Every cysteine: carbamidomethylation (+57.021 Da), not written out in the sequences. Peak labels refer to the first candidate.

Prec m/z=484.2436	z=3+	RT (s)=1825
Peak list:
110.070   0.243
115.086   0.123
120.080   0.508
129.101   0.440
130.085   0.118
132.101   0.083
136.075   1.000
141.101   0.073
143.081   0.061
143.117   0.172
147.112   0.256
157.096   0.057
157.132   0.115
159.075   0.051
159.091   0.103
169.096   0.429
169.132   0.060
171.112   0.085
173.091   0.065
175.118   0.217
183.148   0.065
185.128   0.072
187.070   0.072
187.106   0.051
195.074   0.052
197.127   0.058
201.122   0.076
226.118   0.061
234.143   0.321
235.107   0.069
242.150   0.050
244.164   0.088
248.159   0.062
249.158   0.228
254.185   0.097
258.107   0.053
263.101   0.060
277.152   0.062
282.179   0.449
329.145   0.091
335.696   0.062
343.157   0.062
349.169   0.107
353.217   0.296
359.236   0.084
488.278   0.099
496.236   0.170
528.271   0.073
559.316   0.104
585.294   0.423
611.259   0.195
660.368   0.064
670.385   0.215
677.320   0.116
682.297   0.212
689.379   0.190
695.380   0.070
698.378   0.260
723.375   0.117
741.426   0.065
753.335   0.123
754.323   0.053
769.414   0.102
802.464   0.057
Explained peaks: 120.080 (Imm-F), 129.101 (y1-H2O), 130.085 (y1-NH3), 147.112 (y1), 234.143 (y2), 242.150 (internal GLA), 258.107 (internal AAD), 349.169 (y3), 496.236 (y4), 528.271 (b4), 585.294 (b5), 611.259 (y5), 670.385 (a6), 682.297 (y6), 698.378 (b6), 753.335 (y7), 769.414 (b7)
Top candidate: ERIEGLAADFDSK
Reliability: 0.99
Modified residues: none; Elemental formula: C62H99N17O23; Backbone bonds with an ion: 9 of 12; Observed mass: 1449.709 Da

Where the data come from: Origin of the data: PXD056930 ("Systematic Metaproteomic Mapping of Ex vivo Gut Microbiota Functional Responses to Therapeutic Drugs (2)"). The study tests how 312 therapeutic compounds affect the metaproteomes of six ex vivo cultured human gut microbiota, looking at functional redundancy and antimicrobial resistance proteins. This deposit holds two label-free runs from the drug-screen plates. Experimental condition: organism: human gut metagenome; material: feces (ex vivo cultured gut microbiota). Proteolytic enzyme: trypsin. Instrument and fragmentation method: Orbitrap Exploris 480, HCD.